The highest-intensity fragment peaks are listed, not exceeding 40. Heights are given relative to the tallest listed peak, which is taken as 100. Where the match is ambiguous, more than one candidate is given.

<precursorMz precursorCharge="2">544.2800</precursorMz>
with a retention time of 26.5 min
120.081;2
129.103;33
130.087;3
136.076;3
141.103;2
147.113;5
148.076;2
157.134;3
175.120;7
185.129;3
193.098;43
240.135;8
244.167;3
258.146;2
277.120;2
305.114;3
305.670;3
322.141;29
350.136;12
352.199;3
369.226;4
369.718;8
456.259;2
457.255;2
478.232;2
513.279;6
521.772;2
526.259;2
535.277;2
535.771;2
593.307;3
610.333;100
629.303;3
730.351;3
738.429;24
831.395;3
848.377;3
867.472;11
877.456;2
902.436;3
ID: [Carbamidomethyl]-YEKPGSPPR
Match probability: 0.85
Modifications: carbamidomethylation on the N-terminus; Molecular formula: C48H74N14O15; Monoisotopic mass: 1086.5458 Da; Error: -0.3 ppm; Cleavages seen: 7 of 8; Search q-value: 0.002; Protein's organism: Homo sapiens; Residues the ladder does not order: none
Ions assigned:
175.12	y1
369.23	y3
456.26	y4
513.28	y5
610.33	y6
305.67	y6^2
738.43	y7
369.72	y7^2
867.47	y8
350.14	b2
478.23	b3
352.20	y3-NH3
593.31	y6-NH3
193.10	a1
322.14	a2
535.28	parent-H2O^2
535.77	parent-NH3^2
240.14	EK-H2O internal
258.15	EK internal
136.08	imm Y

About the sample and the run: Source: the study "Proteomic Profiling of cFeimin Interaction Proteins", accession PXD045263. Sample organism: Homo sapiens. Adenoviral overexpression of Flag-cFeimin in HSkMC, 48 h differentiation, anti-DYKDDDK agarose pull-down, Coomassie SDS-PAGE, gel regions 50-75 kDa and 75-150 kDa excised for in-gel digestion and LC-MS/MS on Orbitrap Fusion. Conditions of this sample: strain: HSkMC; material: skeletal muscle cells; genotype: overexpression of Flag-tagged cFeimin; treatment: adenoviral infection; bait Flag-cFeimin; time: 48 h differentiation; extract: anti-Flag (DYKDDDK) agarose pull-down; fraction: gel region 50-75 kDa. The peptides come from proteins digested with trypsin. Acquired on Orbitrap Fusion with HCD.